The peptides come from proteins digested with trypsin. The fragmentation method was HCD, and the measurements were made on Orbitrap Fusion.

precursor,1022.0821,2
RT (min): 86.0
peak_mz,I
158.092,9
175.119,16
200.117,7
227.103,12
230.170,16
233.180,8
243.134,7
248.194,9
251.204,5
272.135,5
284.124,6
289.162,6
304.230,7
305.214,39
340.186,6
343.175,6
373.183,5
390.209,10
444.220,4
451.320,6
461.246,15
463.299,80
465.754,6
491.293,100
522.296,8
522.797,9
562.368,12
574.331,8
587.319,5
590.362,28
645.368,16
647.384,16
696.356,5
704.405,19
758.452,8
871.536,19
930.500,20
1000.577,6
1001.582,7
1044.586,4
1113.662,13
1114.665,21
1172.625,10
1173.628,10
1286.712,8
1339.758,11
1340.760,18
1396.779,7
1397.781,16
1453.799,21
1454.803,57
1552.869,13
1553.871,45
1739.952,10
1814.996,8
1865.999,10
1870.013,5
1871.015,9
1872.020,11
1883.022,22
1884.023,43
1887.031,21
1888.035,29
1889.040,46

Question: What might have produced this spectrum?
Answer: (+304.21)-WVGGPEIELIAIATGGR (near certain, 99%)

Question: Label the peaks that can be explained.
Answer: 175.119 -> y(1); 289.162 -> y(3); 390.209 -> y(4); 461.246 -> y(5); 574.331 -> y(6); 645.368 -> y(7); 758.452 -> y(8); 871.536 -> y(9); 1000.577 -> y(10); 1113.662 -> y(11); 1339.758 -> y(13); 1396.779 -> y(14); 1453.799 -> y(15); 1552.869 -> y(16); 491.293 -> b(1); 590.362 -> b(2); 647.384 -> b(3); 704.405 -> b(4); 930.500 -> b(6); 1172.625 -> b(8); 158.092 -> y(1)-NH3; 272.135 -> y(3)-NH3; 373.183 -> y(4)-NH3; 444.220 -> y(5)-NH3; 463.299 -> a(1); 562.368 -> a(2); 227.103 -> int PE; 243.134 -> int EI; 284.124 -> int GPE; 340.186 -> int PEI; 305.214 -> whole tag; 1001.582 -> y(10) isotope; 1173.628 -> b(8) isotope; 1340.760 -> y(13) isotope

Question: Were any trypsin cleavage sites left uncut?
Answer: Zero.

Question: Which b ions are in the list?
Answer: b1, b2, b3, b4, b6 and b8.

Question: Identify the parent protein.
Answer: T-complex protein 1 subunit epsilon (Cct5, Q68FQ0), residues 324 to 340.